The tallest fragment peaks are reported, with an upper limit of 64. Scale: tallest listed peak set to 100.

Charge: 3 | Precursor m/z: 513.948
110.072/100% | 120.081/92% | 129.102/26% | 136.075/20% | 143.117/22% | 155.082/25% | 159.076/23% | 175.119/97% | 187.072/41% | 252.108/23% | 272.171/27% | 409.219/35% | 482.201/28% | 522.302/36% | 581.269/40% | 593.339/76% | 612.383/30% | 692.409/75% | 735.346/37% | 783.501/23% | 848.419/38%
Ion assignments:
* 175.119 = y1 +R
* 409.219 = y3 +FS
* 522.302 = y4 +L
* 593.339 = y5 +A
* 692.409 = y6 +V
* 252.108 = b2 +HN
* 482.201 = b4 +TE
* 581.269 = b5 +V
* 735.346 = b7 +PG
* 848.419 = b8 +I
* 155.082 = int. PG
* 110.072 = imm H
* 120.081 = imm F
Top hit: HNTEVPGIVALFSR
Reliability: medium
Next best: HNTEVPGLVALFSR, very low

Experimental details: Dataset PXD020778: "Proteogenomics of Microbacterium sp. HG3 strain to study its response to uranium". The sample was taken from Microbacterium sp. The study examines the proteome of Microbacterium sp. HG3 exposed to 10 µM uranyl nitrate compared with unexposed control cultures. Samples were taken 30 min, 4 h and 24 h after exposure, and spectra were searched against a protein database derived from the strain's complete genome. Conditions of this sample: strain: HG3. The sample was digested using trypsin. Instrument | Q Exactive HF.